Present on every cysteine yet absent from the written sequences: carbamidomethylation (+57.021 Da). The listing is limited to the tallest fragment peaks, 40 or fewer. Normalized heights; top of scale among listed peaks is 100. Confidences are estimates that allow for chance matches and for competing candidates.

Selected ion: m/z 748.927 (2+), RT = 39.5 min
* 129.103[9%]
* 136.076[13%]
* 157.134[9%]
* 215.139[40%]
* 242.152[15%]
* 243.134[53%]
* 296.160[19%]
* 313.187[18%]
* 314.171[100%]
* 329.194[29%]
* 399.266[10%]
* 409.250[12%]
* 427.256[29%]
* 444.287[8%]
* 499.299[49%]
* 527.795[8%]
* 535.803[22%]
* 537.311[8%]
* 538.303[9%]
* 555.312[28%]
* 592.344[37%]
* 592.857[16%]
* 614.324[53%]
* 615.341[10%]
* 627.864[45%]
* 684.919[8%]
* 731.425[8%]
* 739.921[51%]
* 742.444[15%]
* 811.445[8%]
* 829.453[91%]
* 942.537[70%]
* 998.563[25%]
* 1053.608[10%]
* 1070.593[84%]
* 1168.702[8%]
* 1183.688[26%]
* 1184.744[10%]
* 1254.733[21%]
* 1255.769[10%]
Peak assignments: 329.194 y3 +PGR | 499.299 y5 +GL | 614.324 y6 +D | 829.453 y8 +SK | 942.537 y9 +I | 1070.593 y10 +Q | 535.803 y10^2+ | 1183.688 y11 +I | 592.344 y11^2+ | 1254.733 y12 +A | 627.864 y12^2+ | 243.134 b2 +EL | 314.171 b3 +A | 427.256 b4 +I | 555.312 b5 +Q | 998.563 b9 | 811.445 y8-H2O | 296.160 b3-H2O | 409.250 b4-H2O | 537.311 b5-H2O | 215.139 a2 | 739.921 precursor-H2O^2+ | 242.152 int. IQ | 313.187 int. AIQ
Candidates:
#1 ELAIQISKDGLPGR 99%
Mods: none
Calculated mass: 1495.8358 Da
Explained intensity: 85%
Protein match: Integrin alpha-1 (ITGA1, P56199)
Order taken from the database: E1-L2, S7-K8, G10-L11, P12-R14

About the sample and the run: Origin (species): Homo sapiens. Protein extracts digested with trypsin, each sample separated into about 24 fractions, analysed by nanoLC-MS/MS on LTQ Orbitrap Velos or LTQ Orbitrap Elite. Digestion: trypsin. Fragmentation used: HCD.